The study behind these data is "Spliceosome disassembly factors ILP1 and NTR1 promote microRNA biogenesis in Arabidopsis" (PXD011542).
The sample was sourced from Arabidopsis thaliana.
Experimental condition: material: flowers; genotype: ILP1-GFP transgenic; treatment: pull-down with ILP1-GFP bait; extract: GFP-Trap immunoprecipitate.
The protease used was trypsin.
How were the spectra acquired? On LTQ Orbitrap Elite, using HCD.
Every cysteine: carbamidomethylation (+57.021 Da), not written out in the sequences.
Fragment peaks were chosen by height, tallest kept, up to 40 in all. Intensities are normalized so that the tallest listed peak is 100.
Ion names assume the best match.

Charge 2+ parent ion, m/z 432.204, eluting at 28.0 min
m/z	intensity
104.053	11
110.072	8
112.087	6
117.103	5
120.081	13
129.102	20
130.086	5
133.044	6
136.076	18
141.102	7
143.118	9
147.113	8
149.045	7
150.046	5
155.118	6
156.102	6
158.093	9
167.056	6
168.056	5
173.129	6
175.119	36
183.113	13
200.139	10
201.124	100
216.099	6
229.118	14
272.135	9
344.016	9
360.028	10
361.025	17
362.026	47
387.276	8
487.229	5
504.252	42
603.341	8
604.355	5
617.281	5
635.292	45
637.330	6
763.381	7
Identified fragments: y(1) = 175.119 | y(4) = 504.252 | y(5) = 635.292 | b(2) = 229.118 | y(1)-NH3 = 158.093 | y(2)-NH3 = 272.135 | y(4)-NH3 = 487.229 | y(5)-H2O = 617.281 | a(2) = 201.124 | int(SQ) = 216.099 | imm(M) = 104.053 | imm(R-NH3) = 112.087
Suggested sequence: DLMSQNR [0.90]
Elemental formula: C33H58N12O13S; Matched intensity: 51%; Bond coverage: 3 of 6; Observed mass: 862.393 Da; Order taken from the database: D1-L2, S4-N6